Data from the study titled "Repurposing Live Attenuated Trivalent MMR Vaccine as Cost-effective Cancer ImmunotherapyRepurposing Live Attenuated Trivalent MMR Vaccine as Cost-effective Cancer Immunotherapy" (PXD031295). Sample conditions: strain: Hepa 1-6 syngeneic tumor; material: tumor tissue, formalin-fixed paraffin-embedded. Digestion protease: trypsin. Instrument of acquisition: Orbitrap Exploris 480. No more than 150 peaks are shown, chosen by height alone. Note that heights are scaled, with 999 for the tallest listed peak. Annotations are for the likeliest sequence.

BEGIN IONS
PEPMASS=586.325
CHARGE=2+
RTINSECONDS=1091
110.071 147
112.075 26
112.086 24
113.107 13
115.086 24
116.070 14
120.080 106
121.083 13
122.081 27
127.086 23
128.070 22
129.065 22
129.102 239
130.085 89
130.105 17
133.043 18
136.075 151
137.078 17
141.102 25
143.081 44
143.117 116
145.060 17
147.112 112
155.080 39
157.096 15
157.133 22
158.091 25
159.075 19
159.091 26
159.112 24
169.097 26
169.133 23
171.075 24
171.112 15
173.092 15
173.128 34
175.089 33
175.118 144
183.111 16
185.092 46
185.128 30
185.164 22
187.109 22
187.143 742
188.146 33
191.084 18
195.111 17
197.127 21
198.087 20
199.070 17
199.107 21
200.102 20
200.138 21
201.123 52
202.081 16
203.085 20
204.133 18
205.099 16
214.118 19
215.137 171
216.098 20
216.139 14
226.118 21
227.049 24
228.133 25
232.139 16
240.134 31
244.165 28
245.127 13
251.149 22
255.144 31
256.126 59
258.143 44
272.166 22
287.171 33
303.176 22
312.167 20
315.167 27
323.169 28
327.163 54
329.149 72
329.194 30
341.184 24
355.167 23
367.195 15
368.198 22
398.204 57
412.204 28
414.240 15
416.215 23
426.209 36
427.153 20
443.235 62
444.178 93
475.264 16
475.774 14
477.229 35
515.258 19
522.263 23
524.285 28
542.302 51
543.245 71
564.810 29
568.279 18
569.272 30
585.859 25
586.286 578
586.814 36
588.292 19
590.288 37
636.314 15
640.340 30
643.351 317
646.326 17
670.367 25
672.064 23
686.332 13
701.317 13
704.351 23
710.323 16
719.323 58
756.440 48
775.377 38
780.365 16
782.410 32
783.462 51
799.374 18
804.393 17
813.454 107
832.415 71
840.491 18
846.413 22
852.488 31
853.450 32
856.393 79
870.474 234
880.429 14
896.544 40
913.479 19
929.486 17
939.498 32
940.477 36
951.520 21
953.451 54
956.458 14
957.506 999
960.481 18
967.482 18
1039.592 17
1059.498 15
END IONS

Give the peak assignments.
112.086 is imm R-NH3, 127.086 is internal GP-CO, 143.117 is internal GI-CO, 145.060 is internal SG, 155.080 is internal GP, 158.091 is y1-NH3, 171.112 is internal GI, 173.128 is internal LS-CO, 175.118 is y1, 183.111 is internal LS-H2O, 187.143 is a2, 188.146 is a2 isotope, 197.127 is b2-H2O, 201.123 is internal LS, 202.081 is internal SGG, 214.118 is internal VN, 215.137 is b2, 216.139 is b2 isotope, 228.133 is internal GGI, 240.134 is internal LSG-H2O, 255.144 is y2-NH3, 258.143 is internal LSG, 312.167 is y3-NH3, 315.167 is internal TVN, 329.194 is y3, 341.184 is b4-H2O, 398.204 is b5-H2O, 416.215 is b5, 426.209 is y4-NH3, 443.235 is y4, 542.302 is y5, 643.351 is y6, 756.440 is y7, 813.454 is y8, 853.450 is y9-NH3, 870.474 is y9, 939.498 is y10-H2O, 940.477 is y10-NH3, 957.506 is y10

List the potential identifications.
TLSGGITVNGPR
Estimated probability: 0.99

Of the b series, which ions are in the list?
b2 and b5.